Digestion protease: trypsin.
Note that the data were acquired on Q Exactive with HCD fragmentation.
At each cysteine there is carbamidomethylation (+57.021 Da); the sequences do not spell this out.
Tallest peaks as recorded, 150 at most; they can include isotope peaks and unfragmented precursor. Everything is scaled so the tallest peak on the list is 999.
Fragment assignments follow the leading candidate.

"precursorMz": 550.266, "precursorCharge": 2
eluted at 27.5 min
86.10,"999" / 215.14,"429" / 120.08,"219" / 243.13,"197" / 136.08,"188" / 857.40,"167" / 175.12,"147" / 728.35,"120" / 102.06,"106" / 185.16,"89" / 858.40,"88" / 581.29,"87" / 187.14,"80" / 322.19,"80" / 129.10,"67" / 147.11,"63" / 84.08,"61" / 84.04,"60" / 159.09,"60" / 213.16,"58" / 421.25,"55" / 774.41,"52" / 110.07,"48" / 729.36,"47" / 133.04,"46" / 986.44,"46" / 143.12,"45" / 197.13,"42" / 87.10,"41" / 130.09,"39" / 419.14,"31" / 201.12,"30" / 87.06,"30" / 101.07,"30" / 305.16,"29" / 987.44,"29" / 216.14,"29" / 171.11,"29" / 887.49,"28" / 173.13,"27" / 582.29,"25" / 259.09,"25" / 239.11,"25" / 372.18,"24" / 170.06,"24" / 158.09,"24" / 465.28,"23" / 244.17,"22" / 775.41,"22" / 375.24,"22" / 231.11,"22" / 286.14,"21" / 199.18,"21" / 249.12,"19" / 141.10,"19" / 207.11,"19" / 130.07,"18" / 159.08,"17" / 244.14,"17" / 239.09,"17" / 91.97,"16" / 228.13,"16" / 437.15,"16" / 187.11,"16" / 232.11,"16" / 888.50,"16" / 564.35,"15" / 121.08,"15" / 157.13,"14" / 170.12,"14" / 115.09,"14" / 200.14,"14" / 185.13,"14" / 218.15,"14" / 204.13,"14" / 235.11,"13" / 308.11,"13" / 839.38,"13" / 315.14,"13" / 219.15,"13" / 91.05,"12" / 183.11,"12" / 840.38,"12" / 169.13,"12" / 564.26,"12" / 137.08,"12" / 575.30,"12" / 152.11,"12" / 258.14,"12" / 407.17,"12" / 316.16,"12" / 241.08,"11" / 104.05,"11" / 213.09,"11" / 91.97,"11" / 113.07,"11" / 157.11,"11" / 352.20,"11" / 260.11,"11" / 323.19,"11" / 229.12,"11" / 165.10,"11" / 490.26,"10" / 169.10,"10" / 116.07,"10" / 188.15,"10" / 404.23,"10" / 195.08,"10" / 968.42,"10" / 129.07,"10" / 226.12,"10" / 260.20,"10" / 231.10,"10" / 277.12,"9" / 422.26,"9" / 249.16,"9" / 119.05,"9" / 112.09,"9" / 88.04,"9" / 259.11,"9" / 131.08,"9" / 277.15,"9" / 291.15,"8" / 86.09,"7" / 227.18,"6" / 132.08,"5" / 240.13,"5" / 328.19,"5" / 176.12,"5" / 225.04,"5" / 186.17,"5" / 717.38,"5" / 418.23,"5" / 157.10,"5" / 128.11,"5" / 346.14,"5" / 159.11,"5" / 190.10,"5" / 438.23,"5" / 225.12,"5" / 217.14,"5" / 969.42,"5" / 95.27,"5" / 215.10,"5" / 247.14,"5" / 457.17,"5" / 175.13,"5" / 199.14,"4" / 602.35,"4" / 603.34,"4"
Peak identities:
mz,ion
86.10,imm. L/I
215.14,a2
120.08,imm. F
243.13,b2
857.40,y6
175.12,y1
728.35,y5
102.06,imm. E
858.40,y6 13C
581.29,y4
322.19,y2
84.04,imm. E-H2O
421.25,y3
729.36,y5 13C
133.04,imm. C(cam)
986.44,y7
87.10,imm. L/I 13C
419.14,EFC-H2O internal
305.16,y2-NH3
987.44,y7 13C
216.14,a2 13C
582.29,y4 13C
259.09,EE internal
372.18,b3
158.09,y1-NH3
249.12,EF-CO internal
244.14,b2 13C
437.15,EFC internal
232.11,CV-CO internal
121.08,imm. F 13C
308.11,FC internal
839.38,y6-H2O
219.15,VF-CO internal
840.38,y6-H2O 13C
564.26,y4-NH3
407.17,FCV internal
241.08,EE-H2O internal
157.11,y1-H2O
260.11,CV internal
323.19,y2 13C
404.23,y3-NH3
231.10,EE-CO internal
277.12,EF internal
422.26,y3 13C
112.09,imm. R-NH3
259.11,EF-H2O internal
291.15,y4^2+
176.12,y1 13C
225.12,b2-H2O
247.14,VF internal
Candidate sequences:
1. LEEFCVFR, confident
Bonds covered: 7 of 7
Order taken from the database: none
Probably mixed in: VLIGNIDLSR, charge 2, m/z 550.33; its peaks: b2 213.16, y3 375.24, y4 490.26, y5 603.34, y6 717.38, y7 774.41, y8 887.49